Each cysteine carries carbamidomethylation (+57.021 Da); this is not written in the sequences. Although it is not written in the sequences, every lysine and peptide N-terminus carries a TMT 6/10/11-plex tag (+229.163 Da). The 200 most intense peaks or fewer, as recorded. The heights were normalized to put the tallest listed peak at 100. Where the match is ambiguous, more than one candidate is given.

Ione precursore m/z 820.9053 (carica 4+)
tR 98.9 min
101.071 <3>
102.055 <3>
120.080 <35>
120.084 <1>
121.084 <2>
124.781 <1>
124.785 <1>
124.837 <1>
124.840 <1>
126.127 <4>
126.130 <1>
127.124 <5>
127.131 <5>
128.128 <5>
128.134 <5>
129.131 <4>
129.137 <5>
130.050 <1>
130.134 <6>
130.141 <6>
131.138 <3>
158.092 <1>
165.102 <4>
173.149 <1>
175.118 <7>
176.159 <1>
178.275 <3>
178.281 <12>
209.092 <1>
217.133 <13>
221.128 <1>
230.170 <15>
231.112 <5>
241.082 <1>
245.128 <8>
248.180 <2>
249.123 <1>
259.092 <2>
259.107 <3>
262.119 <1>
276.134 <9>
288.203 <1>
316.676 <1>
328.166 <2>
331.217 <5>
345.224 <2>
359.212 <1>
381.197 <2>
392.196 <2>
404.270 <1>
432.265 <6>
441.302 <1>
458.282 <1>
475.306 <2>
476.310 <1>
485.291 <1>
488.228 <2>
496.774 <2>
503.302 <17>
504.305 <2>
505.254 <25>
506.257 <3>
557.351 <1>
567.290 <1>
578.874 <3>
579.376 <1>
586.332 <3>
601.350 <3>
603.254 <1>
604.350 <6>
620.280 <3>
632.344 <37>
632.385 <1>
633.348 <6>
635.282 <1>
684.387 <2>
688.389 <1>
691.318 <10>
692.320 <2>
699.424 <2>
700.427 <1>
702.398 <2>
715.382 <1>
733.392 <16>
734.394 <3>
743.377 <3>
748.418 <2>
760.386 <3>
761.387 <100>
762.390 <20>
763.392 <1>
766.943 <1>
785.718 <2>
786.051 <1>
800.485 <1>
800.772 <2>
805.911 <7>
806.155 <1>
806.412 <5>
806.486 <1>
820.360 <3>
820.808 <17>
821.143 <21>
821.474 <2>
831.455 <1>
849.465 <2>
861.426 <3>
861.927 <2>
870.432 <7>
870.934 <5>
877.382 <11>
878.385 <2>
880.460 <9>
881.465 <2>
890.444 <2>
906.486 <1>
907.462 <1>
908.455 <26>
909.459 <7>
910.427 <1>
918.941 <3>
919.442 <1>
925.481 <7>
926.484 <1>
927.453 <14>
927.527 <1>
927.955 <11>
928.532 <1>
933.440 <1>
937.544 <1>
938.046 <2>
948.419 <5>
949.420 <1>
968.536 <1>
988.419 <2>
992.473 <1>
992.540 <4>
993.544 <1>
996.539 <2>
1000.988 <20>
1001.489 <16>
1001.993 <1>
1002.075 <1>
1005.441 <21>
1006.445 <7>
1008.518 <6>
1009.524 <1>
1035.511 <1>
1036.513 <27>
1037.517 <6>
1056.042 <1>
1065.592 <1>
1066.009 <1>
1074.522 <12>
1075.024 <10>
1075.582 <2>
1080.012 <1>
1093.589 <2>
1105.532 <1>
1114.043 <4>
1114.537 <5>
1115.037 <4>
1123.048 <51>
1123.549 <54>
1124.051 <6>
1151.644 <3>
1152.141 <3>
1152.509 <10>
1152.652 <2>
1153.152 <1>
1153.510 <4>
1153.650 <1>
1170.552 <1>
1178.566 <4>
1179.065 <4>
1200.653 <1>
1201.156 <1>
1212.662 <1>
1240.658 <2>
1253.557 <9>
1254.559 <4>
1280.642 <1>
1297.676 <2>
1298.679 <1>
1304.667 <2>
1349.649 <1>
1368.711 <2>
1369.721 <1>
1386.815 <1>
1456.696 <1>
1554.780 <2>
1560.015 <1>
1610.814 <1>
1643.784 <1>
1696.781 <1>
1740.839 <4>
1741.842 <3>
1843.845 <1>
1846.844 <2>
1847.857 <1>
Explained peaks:
175.12,y1
288.20,y2
345.22,y3
505.25,y4
620.28,y5
691.32,y6
877.38,y8
948.42,y9
1005.44,y10
1152.51,y11
1253.56,y12
1610.81,y13
805.91,y13++
870.43,y14++
927.45,y15++
1000.99,y16++
1074.52,y17++
1123.05,y18++
331.22,b1
432.27,b2
503.30,b3
632.34,b4
761.39,b5
908.46,b6
1036.51,b7
1280.64,b9
158.09,y1-NH3
488.23,y4-NH3
603.25,y5-NH3
988.42,y10-NH3
861.43,y14-H2O++
918.94,y15-NH3++
992.47,y16-NH3++
1066.01,y17-NH3++
1114.04,y18-H2O++
1178.57,y19-NH3++
485.29,b3-H2O
743.38,b5-H2O
890.44,b6-H2O
1056.04,b14-H2O++
404.27,a2
475.31,a3
604.35,a4
733.39,a5
880.46,a6
1008.52,a7
217.13,int. PF-CO
221.13,int. TF-CO
231.11,int. TF-H2O
241.08,int. EE-H2O
245.13,int. PF
249.12,int. TF
259.09,int. EE
262.12,int. FN
276.13,int. FQ
392.20,int. PFF
601.35,int. NEK
635.28,int. PFFNE
702.40,int. NEKT
748.42,int. FNEK
992.54,int. PFFNEK
101.07,Q immonium
102.06,E immonium
120.08,F immonium
230.17,intact tag
126.13,tag reporter
126.13,tag reporter
127.12,tag reporter
127.13,tag reporter
128.13,tag reporter
128.13,tag reporter
129.13,tag reporter
129.14,tag reporter
130.13,tag reporter
130.14,tag reporter
131.14,tag reporter
121.08,F immonium isotope
476.31,a3 isotope
504.31,b3 isotope
506.26,y4 isotope
633.35,b4 isotope
692.32,y6 isotope
734.39,a5 isotope
762.39,b5 isotope
763.39,b5 2nd isotope
806.41,y13++ isotope
861.93,y14-H2O++ isotope
870.93,y14++ isotope
878.39,y8 isotope
881.47,a6 isotope
909.46,b6 isotope
919.44,y15-NH3++ isotope
927.96,y15++ isotope
949.42,y9 isotope
993.54,int. PFFNEK isotope
1001.49,y16++ isotope
1001.99,y16++ 2nd isotope
1006.45,y10 isotope
1009.52,a7 isotope
1037.52,b7 isotope
1075.02,y17++ isotope
1114.54,y18-H2O++ isotope
1115.04,y18-H2O++ 2nd isotope
1123.55,y18++ isotope
1124.05,y18++ 2nd isotope
1153.51,y11 isotope
1179.07,y19-NH3++ isotope
1254.56,y12 isotope
Putative peptide: TTAEEFQPFFNEKTFGAGEADCGLR [0.99]
PTMs: only the fixed ones; Chemical formula: C140[13C]8H220N34[15N]2O46S; Calculated mass: 3279.5912 Da; Error: +0.3 ppm; Explained intensity: 82%; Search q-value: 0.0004; Protein: Prothrombin (F2, A0A8C0SEK6); Location: 314-338

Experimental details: The study's record names Canis lupus familiaris and Angiostrongylus vasorum. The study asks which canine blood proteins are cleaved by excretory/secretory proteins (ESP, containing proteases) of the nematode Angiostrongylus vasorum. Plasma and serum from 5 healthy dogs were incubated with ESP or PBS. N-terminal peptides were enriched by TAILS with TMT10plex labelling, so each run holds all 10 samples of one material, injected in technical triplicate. The sample: material: plasma (citrate); health: healthy; tmt channels: Angiostrongylus vasorum ESP-treated and PBS control, 5 dogs each; extract: post-polymer N-terminal peptides (TAILS). Digested with trypsin. Acquired on Orbitrap Fusion Lumos with HCD.